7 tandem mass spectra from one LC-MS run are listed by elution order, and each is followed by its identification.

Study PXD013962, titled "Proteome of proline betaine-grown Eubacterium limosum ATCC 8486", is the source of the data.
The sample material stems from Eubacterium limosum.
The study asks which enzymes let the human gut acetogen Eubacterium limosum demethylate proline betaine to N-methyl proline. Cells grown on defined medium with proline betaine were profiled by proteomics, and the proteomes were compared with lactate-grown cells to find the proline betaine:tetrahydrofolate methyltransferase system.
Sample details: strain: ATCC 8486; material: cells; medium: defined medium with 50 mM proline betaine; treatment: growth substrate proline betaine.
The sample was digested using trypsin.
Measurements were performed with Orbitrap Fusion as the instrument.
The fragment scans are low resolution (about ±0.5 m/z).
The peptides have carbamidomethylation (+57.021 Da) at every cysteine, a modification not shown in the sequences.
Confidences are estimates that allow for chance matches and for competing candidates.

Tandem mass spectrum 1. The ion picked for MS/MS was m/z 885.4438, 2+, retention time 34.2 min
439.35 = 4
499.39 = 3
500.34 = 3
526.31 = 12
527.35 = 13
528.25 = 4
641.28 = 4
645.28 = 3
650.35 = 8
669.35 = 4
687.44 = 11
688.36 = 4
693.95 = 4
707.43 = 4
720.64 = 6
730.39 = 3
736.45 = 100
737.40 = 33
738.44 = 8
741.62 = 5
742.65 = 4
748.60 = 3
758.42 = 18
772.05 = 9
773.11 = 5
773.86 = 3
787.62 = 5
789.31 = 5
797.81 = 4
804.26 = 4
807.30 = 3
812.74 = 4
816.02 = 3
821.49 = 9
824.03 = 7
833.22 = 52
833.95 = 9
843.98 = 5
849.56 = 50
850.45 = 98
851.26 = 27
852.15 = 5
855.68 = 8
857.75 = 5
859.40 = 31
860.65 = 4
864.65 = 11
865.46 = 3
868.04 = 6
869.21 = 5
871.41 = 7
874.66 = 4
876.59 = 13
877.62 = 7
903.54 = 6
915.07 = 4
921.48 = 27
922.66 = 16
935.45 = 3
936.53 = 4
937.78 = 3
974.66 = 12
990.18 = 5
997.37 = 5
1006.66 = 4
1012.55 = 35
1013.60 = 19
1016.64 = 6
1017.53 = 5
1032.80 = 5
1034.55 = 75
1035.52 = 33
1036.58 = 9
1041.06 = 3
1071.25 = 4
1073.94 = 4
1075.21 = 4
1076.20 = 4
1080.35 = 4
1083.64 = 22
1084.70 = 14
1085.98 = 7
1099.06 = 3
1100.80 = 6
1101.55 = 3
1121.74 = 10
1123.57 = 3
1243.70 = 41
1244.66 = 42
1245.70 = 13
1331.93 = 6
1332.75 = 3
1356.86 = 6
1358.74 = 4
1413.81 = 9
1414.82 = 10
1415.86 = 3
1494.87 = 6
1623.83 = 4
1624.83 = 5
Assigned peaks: {"439.35": "y3", "526.31": "y4", "736.45": "y6", "849.56": "y7", "1012.55": "y8", "1083.64": "y9", "1243.70": "y10", "1356.86": "y11", "1413.81": "y12", "707.43": "y12^2", "772.05": "y13^2", "821.49": "y14^2", "527.35": "b6", "687.44": "b7", "758.42": "b8", "921.48": "b9", "1034.55": "b10", "1244.66": "b12", "1494.87": "b14", "1624.83": "y14-NH3", "669.35": "b7-H2O", "903.54": "b9-H2O", "1016.64": "b10-H2O", "499.39": "a6", "730.39": "a8", "876.59": "parent-H2O^2", "528.25": "b6 13C", "688.36": "b7 13C", "737.40": "y6 13C", "922.66": "b9 13C", "1013.60": "y8 13C", "1035.52": "b10 13C", "1084.70": "y9 13C", "1245.70": "b12 13C"}
What it could be:
1. GAVEGLCAYLPLSYEK [0.99]
Measured neutral mass: 1768.873 Da

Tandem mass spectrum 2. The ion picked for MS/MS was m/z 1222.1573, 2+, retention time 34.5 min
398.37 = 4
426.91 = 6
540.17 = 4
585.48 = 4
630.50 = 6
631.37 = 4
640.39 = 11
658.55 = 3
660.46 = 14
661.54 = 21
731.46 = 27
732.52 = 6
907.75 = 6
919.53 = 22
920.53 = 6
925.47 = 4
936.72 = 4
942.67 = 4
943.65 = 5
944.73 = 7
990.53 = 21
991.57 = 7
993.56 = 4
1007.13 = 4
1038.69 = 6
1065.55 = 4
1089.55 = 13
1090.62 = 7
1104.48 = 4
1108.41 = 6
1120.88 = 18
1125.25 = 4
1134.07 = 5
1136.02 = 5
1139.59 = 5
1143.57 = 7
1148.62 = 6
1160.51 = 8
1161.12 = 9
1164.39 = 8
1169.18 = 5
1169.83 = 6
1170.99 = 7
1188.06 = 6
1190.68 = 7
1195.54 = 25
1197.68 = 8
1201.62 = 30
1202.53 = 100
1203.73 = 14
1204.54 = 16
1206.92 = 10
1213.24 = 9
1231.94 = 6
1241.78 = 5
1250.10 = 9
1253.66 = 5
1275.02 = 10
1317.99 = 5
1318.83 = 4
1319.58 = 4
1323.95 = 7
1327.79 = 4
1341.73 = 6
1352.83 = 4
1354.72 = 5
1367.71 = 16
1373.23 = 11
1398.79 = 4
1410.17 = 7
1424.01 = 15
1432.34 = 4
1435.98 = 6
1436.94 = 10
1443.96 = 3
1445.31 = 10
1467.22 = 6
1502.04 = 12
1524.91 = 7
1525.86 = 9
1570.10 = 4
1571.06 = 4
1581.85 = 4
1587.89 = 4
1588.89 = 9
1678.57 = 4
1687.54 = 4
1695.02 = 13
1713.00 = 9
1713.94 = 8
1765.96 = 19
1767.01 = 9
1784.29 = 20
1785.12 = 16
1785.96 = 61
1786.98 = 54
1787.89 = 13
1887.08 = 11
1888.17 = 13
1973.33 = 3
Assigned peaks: {"660.46": "y6", "731.46": "y7", "919.53": "y9", "990.53": "y10", "1089.55": "y11", "1202.53": "y12", "1443.96": "y14", "1587.89": "y16", "1785.96": "y18", "1887.08": "y19", "943.65": "b10", "1241.78": "b13", "1354.72": "b14", "1524.91": "b16", "1581.85": "b17", "1713.00": "b18", "640.39": "b7-H2O", "925.47": "b10-H2O", "1435.98": "b15-H2O", "1436.94": "b15-NH3", "1695.02": "b18-H2O", "1765.96": "b19-H2O", "630.50": "a7", "1213.24": "parent-H2O^2", "732.52": "y7 13C", "920.53": "y9 13C", "991.57": "y10 13C", "1090.62": "y11 13C", "1203.73": "y12 13C", "1713.94": "b18 13C", "1786.98": "y18 13C", "1888.17": "y19 13C"}
What it could be:
1. TATGLLTPTSGQLLVAGMAPSVETK [0.99]
Measured neutral mass: 2442.300 Da

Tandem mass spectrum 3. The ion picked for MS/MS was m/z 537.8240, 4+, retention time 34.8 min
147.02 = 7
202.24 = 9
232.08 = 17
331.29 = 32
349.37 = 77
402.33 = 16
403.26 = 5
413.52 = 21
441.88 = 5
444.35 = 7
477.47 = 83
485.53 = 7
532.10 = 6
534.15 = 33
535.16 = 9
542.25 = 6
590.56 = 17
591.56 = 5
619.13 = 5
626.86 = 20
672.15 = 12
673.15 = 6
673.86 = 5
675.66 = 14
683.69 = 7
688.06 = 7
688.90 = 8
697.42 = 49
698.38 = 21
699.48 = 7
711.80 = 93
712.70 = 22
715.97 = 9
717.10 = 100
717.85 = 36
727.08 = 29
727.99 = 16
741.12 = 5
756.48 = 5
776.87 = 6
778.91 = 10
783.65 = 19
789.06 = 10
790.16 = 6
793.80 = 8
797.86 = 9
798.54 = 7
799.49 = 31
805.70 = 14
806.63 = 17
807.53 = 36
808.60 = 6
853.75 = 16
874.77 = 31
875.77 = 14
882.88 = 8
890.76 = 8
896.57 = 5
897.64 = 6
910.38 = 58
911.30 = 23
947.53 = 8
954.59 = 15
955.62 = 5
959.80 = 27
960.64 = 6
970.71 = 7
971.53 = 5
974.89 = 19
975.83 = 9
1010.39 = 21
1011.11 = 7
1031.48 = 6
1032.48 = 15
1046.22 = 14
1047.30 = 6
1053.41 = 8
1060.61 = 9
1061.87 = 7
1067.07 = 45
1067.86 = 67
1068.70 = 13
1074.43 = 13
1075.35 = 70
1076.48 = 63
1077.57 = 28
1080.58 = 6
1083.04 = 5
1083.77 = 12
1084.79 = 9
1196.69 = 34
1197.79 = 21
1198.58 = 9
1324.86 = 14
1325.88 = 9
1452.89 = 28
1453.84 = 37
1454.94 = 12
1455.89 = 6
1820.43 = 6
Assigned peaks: {"147.02": "y1", "485.53": "y9^2", "626.86": "y12^2", "683.69": "y13^2", "741.12": "y14^2", "797.86": "y15^2", "532.10": "y15^3", "882.88": "y17^2", "783.65": "b8", "896.57": "b9", "477.47": "b10^2", "534.15": "b11^2", "590.56": "b12^2"}
What it could be:
1. ALEAAVIDLGIIAGQRPIVTK [0.90]
Protein: Large ribosomal subunit protein uL5 (rplE, A0AAC9QTC4) | Measured neutral mass: 2147.267 Da

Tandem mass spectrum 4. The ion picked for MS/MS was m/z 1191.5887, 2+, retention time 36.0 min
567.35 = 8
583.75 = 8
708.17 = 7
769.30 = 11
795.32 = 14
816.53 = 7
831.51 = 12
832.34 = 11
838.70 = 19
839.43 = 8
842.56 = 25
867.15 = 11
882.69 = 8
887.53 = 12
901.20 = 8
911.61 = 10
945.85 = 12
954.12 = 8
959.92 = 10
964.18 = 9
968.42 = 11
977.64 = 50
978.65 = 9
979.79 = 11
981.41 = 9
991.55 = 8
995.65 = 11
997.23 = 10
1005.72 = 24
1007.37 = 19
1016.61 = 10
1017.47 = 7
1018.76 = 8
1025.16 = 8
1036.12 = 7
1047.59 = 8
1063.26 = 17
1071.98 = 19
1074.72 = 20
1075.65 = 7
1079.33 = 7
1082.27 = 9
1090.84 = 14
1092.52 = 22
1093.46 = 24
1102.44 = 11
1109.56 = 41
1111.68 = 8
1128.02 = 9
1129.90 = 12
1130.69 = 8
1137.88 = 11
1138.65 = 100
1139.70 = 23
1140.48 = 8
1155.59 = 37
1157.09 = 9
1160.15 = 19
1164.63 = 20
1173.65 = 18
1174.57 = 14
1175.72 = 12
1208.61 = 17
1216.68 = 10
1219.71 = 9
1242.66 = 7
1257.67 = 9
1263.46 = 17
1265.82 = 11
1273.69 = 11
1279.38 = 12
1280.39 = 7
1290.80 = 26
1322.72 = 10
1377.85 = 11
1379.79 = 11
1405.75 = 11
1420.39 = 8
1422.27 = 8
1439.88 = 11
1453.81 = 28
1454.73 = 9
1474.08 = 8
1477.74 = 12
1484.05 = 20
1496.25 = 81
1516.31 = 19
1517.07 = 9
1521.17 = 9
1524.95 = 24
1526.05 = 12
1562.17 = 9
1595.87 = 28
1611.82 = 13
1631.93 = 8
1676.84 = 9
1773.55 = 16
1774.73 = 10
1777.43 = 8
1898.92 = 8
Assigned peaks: {"977.64": "y8", "1453.81": "y12", "1524.95": "y13", "1595.87": "y14", "1405.75": "b14", "911.61": "b10-H2O", "1631.93": "b16-H2O", "1092.52": "y9 or b11", "1173.65": "b12-H2O or y10-H2O", "1290.80": "y11 or b13", "978.65": "y8 13C", "1454.73": "y12 13C", "1526.05": "y13 13C"}
What it could be:
1. TALEDGTVAAYVVDFPNEETLK [0.90]
Protein: D-3-phosphoglycerate dehydrogenase (B2M23_00270, A0AAC9W1P4) | Measured neutral mass: 2381.163 Da

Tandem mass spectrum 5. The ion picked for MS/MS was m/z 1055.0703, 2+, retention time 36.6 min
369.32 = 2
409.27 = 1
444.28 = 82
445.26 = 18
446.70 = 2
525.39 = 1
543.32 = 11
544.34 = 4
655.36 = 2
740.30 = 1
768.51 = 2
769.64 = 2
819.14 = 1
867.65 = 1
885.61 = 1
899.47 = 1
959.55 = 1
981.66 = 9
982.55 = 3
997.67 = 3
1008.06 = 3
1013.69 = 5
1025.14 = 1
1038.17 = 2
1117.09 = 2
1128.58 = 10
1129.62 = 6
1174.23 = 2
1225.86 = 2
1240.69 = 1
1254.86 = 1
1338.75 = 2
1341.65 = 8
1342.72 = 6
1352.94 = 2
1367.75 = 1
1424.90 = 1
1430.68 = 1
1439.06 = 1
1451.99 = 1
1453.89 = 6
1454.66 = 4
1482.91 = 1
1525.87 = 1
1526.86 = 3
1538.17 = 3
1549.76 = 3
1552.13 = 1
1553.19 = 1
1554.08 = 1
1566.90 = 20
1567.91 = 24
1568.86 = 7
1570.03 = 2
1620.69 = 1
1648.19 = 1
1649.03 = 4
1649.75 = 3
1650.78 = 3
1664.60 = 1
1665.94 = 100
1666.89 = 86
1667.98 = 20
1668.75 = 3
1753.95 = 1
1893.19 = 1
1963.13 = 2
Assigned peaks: {"444.28": "y4", "543.32": "y5", "1013.69": "y9", "1128.58": "y10", "1341.65": "y12", "768.51": "b7", "981.66": "b9", "1225.86": "b11", "1453.89": "b13", "1566.90": "b14", "1665.94": "b15", "1549.76": "b14-NH3", "1649.03": "b15-NH3", "445.26": "y4 13C", "544.34": "y5 13C", "982.55": "b9 13C", "1129.62": "y10 13C", "1342.72": "y12 13C", "1567.91": "b14 13C", "1666.89": "b15 13C"}
What it could be:
1. EIIVEAINVDEDLIVPEAK [0.99]
Protein: Acyl carrier protein (B2M23_15185, A0A0U3FHD9) | Measured neutral mass: 2108.126 Da

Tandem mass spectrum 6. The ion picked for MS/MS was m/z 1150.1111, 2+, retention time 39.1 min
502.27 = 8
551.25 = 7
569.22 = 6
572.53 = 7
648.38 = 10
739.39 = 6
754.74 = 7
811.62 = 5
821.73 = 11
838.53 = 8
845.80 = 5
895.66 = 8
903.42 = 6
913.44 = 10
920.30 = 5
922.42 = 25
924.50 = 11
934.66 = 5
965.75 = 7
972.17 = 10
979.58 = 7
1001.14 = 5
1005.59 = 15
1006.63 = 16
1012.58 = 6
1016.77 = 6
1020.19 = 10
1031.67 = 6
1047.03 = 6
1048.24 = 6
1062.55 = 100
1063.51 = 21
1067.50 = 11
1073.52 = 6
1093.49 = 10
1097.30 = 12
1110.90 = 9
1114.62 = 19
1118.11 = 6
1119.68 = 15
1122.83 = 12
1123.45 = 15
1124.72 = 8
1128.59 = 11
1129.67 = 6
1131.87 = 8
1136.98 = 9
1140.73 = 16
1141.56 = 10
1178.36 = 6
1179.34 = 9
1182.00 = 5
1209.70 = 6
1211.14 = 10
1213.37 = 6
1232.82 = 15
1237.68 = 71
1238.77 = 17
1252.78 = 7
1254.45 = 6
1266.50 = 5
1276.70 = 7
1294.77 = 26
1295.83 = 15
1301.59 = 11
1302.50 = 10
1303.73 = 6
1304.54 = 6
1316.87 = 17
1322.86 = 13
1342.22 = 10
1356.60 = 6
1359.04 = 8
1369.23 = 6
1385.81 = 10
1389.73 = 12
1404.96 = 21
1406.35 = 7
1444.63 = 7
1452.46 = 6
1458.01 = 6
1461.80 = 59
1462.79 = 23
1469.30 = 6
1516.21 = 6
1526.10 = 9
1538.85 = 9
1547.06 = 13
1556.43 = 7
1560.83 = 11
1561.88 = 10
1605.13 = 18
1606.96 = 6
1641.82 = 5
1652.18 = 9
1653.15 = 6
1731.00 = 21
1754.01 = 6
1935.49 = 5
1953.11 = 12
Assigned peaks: {"648.38": "y6", "1005.59": "y9", "1062.55": "y10", "1232.82": "y12", "1461.80": "y15", "1560.83": "y16", "1731.00": "y18", "972.17": "y20^2", "739.39": "b7", "838.53": "b8", "895.66": "b9", "1067.50": "b11", "1124.72": "b12", "1237.68": "b13", "1294.77": "b14", "1538.85": "b16", "1953.11": "b20", "934.66": "b10-H2O", "1276.70": "b14-H2O", "1209.70": "a13", "1063.51": "y10 13C", "1238.77": "b13 13C", "1295.83": "b14 13C", "1462.79": "y15 13C", "1561.88": "y16 13C"}
What it could be:
1. DQIVIGIVGGDGIGPFITAEAEK [0.99]
Measured neutral mass: 2298.208 Da

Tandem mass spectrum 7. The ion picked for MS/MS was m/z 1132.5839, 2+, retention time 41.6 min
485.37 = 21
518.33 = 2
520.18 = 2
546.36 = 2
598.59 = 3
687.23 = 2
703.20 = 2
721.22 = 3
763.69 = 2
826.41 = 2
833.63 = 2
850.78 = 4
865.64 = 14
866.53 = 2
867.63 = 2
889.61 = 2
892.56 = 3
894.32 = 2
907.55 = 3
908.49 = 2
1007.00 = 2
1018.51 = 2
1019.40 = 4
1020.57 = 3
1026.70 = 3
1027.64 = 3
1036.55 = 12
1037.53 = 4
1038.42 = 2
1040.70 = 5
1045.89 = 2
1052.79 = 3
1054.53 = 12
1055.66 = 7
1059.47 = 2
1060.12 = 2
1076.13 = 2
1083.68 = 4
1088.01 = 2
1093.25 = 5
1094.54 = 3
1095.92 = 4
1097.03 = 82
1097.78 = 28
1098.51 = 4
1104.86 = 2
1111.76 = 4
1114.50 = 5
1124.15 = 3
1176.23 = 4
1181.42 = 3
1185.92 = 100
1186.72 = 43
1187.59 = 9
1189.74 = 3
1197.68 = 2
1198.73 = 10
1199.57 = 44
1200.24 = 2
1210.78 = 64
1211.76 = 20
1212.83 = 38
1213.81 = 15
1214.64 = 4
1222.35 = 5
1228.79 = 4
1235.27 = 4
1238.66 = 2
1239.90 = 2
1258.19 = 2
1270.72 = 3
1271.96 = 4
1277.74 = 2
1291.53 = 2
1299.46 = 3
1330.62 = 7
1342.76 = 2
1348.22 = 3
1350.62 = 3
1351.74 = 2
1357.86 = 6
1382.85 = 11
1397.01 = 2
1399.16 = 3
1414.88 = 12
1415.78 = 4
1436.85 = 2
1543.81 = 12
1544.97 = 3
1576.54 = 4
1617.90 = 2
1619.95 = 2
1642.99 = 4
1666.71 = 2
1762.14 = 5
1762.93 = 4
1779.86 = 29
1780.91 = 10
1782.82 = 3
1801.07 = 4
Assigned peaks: {"485.37": "y4", "598.59": "y5", "826.41": "y7", "1026.70": "y9", "1210.78": "y11", "1357.86": "y12", "1414.88": "y13", "1543.81": "y14", "1642.99": "y15", "1801.07": "y17", "907.55": "b9", "1054.53": "b10", "1238.66": "b12", "1351.74": "b13", "1666.71": "b16", "1779.86": "b17", "1036.55": "b10-H2O", "908.49": "b9 13C", "1055.66": "b10 13C", "1211.76": "y11 13C", "1415.78": "y13 13C", "1544.97": "y14 13C", "1780.91": "b17 13C"}
What it could be:
1. NAFMGTVEGFPSLSDIIPQLK [0.99]
Protein: Sirohydrochlorin cobaltochelatase (B2M23_11565, A0AAC9QV71) | Measured neutral mass: 2263.153 Da